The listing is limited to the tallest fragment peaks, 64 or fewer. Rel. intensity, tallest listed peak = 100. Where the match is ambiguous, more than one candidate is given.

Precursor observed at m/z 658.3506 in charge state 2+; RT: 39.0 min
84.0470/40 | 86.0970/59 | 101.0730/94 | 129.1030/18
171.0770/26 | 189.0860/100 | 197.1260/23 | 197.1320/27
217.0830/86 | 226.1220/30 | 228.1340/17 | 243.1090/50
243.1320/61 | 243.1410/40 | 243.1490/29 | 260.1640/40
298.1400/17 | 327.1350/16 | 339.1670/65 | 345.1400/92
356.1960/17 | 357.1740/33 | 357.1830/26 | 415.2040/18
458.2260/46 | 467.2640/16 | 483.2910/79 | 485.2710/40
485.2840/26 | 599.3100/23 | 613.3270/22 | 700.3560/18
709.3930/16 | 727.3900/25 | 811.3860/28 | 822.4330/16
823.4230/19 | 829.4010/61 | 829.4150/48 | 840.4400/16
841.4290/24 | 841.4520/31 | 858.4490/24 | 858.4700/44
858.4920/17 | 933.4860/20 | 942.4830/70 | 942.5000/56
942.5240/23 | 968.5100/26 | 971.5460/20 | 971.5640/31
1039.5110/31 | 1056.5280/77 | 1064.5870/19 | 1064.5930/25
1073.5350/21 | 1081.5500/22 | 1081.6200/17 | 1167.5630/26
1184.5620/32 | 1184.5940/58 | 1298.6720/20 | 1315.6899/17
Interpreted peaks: 260.1640 -> y2+, 858.4700 -> y7+, 971.5460 -> y8+, 217.0830 -> b2+, 345.1400 -> b3+, 458.2260 -> b4+, 700.3560 -> b6+, 829.4010 -> b7+, 415.2040 -> b7++, 942.4830 -> b8+, 1056.5280 -> b9+, 1184.5940 -> b10+, 243.1320 -> y2-NH3+, 357.1740 -> y3-NH3+, 599.3100 -> y5-NH3+, 727.3900 -> y6-NH3+, 841.4520 -> y7-NH3+, 1081.6200 -> y9-H2O+, 327.1350 -> b3-H2O+, 811.3860 -> b7-H2O+, 1039.5110 -> b9-NH3+, 1167.5630 -> b10-NH3+, 189.0860 -> a2+, 1315.6899 -> prec+, 228.1340 -> internal LN, 243.1090 -> internal NQ, 485.2710 -> internal LNKE, 86.0970 -> immonium L/I
Match: SEQLNKEINQL
Estimated probability: 99%
Precursor mass error: +6.6 ppm
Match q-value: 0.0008
Stretches of unproven order: S1-E2, N5-K6

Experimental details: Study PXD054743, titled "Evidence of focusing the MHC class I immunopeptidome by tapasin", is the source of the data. Taxonomy: Homo sapiens. Sample details: strain: LCL 721.220; material: B-lymphoblast cell line; genotype: HLA-B*44:05 with tapasin; extract: MHC class I immunoaffinity purified peptides, acid eluted; fraction: 4. Prep note: protease digestion skipped. Measurements were performed with TripleTOF 5600 as the instrument.